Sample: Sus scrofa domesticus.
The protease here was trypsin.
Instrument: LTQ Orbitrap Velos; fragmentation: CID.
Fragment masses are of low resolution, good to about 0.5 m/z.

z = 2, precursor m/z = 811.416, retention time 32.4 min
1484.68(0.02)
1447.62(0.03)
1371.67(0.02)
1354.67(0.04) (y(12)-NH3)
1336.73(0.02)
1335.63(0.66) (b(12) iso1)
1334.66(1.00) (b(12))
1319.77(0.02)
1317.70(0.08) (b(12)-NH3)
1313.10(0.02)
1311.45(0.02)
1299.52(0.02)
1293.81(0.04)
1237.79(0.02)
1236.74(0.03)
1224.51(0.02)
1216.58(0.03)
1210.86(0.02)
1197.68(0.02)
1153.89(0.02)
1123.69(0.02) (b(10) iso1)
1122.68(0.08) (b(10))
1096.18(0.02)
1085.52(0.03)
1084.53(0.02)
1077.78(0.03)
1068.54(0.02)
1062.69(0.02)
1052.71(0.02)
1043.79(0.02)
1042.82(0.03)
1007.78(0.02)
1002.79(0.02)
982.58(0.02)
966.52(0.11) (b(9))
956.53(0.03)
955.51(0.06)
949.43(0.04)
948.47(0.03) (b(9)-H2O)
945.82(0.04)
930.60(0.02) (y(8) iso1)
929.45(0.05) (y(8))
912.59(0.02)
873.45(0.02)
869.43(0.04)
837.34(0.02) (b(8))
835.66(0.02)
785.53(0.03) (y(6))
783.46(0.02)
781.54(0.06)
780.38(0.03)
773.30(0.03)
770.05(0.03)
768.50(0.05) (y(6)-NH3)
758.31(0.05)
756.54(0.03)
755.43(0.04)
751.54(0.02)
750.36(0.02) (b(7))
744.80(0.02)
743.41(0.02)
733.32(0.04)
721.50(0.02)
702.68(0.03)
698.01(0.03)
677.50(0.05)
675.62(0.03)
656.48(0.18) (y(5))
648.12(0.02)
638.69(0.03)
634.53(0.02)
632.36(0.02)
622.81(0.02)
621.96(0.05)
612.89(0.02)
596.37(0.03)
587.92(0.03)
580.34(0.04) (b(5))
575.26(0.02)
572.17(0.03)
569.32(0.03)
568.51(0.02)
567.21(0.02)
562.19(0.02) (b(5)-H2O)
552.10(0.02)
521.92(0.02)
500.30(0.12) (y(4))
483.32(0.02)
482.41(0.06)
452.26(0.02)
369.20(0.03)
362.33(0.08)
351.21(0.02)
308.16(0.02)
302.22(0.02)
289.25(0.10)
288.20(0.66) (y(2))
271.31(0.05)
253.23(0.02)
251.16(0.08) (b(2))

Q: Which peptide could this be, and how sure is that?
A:
  HLEAELGSERPDLR (prob. 99%)

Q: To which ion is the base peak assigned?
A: mz=1334.66; ion=b(12); description=the first 12 residues (HLEAELGSERPD), charge 1+

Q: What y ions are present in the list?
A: y2, y4, y5, y6 and y8.

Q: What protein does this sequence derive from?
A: Sepiapterin reductase (SPR, A0A480ZCU6), residues 55 to 68; the same sequence is also encoded elsewhere (other genes: 5).

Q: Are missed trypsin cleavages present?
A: None.